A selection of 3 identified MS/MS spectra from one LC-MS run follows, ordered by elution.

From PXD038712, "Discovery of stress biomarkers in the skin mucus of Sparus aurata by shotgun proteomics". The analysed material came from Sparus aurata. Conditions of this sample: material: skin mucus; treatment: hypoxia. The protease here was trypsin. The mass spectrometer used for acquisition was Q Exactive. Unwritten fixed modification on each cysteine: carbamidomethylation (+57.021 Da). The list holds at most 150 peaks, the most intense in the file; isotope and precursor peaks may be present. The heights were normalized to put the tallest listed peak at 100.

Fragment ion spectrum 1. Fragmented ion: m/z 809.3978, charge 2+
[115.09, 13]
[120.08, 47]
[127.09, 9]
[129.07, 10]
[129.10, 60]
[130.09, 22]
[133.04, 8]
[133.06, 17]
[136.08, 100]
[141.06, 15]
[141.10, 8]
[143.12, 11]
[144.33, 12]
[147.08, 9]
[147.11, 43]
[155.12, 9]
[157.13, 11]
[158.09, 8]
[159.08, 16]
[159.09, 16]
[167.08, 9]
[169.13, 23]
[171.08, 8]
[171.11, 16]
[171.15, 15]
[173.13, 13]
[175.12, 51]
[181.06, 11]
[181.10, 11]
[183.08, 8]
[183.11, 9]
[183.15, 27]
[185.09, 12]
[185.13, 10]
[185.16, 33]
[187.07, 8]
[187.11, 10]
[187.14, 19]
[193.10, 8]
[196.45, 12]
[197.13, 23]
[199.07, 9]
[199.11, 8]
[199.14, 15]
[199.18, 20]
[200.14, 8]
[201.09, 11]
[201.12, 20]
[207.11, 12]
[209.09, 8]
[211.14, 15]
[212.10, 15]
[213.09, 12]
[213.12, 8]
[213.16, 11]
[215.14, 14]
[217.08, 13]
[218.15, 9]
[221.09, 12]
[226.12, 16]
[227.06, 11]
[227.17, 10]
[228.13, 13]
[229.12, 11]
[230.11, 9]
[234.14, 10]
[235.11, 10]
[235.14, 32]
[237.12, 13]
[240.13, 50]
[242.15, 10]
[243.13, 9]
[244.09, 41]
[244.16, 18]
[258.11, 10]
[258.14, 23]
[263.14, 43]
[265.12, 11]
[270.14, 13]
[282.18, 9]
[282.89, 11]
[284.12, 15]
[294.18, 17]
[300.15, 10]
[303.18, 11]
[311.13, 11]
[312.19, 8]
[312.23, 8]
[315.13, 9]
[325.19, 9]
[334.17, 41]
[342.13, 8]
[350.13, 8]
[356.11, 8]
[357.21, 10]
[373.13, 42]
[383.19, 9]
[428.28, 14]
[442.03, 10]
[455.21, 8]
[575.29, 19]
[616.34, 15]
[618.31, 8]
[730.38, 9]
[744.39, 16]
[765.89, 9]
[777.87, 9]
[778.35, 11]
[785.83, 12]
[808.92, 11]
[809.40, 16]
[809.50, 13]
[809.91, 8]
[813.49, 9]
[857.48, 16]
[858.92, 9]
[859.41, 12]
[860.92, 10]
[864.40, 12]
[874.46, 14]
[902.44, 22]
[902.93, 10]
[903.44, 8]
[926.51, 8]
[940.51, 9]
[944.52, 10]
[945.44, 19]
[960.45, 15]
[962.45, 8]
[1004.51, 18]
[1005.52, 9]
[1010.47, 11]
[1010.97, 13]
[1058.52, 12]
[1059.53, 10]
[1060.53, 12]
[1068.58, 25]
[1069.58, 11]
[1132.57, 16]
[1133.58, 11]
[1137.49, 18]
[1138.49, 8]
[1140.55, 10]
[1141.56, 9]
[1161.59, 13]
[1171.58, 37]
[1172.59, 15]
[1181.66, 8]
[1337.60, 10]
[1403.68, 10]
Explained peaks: 175.12 y1+, 303.18 y3+, 616.34 y6+, 744.39 y7+, 857.48 y8+, 1004.51 y9+, 1132.57 y10+, 244.09 b2+, 373.13 b3+, 158.09 y1-NH3+, 940.51 y9-CH4SO+, 1068.58 y10-CH4SO+, 1181.66 y11-CH4SO+, 227.06 b2-NH3+, 356.11 b3-NH3+, 1005.52 y9+ M+1, 1069.58 y10-CH4SO+ M+1, 1133.58 y10+ M+1
Interpretation: DQEIQM[+15.9949]LQAELGAR
Confidence: 90%
Bond coverage: 9 of 13; Protein match: Kinectin 1 (KTN1, A0A671USX8)

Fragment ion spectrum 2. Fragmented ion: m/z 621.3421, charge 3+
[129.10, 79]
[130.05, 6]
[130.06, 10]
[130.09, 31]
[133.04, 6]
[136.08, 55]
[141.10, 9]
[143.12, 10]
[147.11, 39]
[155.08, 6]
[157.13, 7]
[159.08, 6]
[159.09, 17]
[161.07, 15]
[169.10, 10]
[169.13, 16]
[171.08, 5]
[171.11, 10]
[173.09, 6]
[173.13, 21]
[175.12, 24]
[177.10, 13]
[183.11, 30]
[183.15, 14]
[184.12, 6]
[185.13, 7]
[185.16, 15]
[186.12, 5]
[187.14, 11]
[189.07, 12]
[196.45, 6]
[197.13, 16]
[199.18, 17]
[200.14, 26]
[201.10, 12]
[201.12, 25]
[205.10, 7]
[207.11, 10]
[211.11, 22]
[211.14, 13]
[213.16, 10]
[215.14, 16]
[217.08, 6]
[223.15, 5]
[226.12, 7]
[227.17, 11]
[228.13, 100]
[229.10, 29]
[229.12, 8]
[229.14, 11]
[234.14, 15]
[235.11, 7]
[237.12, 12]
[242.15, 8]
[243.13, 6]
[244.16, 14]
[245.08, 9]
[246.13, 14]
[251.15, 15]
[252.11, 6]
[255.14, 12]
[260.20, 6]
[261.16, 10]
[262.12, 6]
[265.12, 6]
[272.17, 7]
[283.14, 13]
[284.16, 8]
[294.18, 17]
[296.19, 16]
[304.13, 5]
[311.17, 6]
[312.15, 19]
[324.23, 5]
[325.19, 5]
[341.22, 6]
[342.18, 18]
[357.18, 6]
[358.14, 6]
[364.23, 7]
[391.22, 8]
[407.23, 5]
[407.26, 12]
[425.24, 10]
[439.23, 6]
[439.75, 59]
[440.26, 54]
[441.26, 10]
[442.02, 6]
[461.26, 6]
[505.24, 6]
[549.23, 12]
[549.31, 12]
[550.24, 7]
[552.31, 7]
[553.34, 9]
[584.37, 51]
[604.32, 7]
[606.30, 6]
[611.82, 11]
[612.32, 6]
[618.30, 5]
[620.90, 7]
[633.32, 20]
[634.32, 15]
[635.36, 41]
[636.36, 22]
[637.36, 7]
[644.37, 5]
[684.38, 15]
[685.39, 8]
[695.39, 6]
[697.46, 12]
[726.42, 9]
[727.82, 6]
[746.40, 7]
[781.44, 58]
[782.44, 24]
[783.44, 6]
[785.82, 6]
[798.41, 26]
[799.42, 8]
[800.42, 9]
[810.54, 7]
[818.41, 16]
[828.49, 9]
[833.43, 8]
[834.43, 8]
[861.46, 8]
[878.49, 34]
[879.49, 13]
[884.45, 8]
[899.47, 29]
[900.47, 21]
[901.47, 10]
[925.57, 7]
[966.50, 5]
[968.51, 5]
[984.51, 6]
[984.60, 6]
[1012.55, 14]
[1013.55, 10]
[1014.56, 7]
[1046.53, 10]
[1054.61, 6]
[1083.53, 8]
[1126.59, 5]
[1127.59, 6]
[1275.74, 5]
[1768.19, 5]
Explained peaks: 175.12 y1+, 272.17 y2+, 440.26 y4+, 553.34 y5+, 684.38 y6+, 781.44 y7+, 391.22 y7++, 878.49 y8+, 439.75 y8++, 171.11 b2+, 325.19 b4+, 552.31 b6+, 984.51 b10+, 255.14 y2-NH3+, 861.46 y8-NH3+, 966.50 b10-H2O+, 143.12 a2+, 441.26 y4+ M+1, 685.39 y6+ M+1, 782.44 y7+ M+1, 783.44 y7+ M+2, 879.49 y8+ M+1
Interpretation: LGPGQVITSMPPMIPAPR
Confidence: 99%
Bond coverage: 10 of 17; Protein match: Splicing factor 3A subunit 1 (SF3A1, A0A671UT06)
Further peaks fit a co-eluting peptide: IHLGQLESFSLGNLDSK/3 at m/z 619.99, with 147.11 y1+, 234.14 y2+, 251.15 b2+, 364.23 b3+, 549.31 b5+, 633.32 y6+, 746.40 y7+, 833.43 y8+

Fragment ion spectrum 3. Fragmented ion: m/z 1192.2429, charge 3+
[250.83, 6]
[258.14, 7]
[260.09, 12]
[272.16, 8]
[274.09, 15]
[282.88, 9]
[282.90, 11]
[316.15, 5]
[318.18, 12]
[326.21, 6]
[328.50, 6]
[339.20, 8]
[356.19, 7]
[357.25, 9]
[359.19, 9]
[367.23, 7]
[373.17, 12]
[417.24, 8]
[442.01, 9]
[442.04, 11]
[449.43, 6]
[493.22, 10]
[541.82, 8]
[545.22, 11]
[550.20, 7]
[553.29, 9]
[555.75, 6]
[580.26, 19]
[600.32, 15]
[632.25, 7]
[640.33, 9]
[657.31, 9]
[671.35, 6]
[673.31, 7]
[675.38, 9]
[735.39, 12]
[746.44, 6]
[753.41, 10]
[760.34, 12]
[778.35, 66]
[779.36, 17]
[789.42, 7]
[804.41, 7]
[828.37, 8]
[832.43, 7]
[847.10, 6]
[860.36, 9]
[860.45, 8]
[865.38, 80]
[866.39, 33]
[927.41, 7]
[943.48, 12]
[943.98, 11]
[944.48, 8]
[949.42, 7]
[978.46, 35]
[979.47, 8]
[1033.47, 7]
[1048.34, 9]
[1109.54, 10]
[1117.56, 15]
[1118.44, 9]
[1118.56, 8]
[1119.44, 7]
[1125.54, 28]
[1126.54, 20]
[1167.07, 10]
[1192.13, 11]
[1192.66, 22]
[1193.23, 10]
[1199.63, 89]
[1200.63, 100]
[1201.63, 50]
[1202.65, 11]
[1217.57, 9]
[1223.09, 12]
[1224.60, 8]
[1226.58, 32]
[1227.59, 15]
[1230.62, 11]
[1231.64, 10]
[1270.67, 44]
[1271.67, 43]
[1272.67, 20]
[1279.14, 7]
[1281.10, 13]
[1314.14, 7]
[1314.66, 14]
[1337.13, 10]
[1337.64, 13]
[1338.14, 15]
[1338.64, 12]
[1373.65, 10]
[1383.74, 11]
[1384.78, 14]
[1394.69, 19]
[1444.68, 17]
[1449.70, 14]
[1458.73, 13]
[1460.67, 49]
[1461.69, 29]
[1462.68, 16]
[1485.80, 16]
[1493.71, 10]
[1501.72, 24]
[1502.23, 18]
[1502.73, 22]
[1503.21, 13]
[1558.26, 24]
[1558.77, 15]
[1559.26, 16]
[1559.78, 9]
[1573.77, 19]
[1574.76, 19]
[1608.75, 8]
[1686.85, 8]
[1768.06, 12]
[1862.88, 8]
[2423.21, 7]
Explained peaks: 493.22 y5+, 580.26 y6+, 778.35 y8+, 865.38 y9+, 978.46 y10+, 1125.54 y11+, 1226.58 y12+, 1373.65 y13+, 1573.77 y15+, 1686.85 y16+, 1460.67 b14+, 760.34 y8-H2O+, 1493.71 y27-H2O++, 1608.75 y29-H2O++, 553.29 b6-H2O+, 640.33 b7-H2O+, 753.41 b8-H2O+, 258.14 int(VGT), 260.09 int(SGD), 356.19 int(NQL), 373.17 int(SPTS), 545.22 int(PTSSGD), 673.31 int(PFWNQ), 779.36 y8+ M+1, 866.39 y9+ M+1, 979.47 y10+ M+1, 1126.54 y11+ M+1, 1227.59 y12+ M+1, 1461.69 b14+ M+1, 1462.68 b14+ M+2
Interpretation: ALVGTESISENDPFWNQLISFTFISPTSSGDSK
Confidence: 90%
Bond coverage: 11 of 32; Protein match: Dymeclin (DYM, A0A671VZQ2)